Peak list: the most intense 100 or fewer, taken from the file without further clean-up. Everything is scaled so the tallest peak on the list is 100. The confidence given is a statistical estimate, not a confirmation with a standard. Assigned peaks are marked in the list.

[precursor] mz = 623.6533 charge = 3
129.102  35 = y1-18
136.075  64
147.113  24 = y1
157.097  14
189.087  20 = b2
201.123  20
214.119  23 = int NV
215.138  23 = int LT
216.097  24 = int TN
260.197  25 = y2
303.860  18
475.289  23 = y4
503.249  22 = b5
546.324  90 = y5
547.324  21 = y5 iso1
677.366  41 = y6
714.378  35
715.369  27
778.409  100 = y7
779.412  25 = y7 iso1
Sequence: TSTNVEQAFLTMASQIK
How sure: almost certain
Elemental formula: C80H133N21O28S | Explained intensity: 74% | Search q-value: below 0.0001

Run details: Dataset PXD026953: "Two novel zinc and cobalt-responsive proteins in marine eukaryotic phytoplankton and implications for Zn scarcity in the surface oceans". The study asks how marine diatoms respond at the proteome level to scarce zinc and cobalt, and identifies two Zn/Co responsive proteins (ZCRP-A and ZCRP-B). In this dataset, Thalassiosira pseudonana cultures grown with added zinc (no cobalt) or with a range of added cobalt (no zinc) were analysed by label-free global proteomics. The sample: organism: Thalassiosira pseudonana; strain: CCMP1335; material: whole cells; treatment: zinc added (no cobalt); time: log phase; medium: EDTA-buffered trace metal seawater medium. The proteins had been digested by trypsin. Mass spectrometer used: Q Exactive.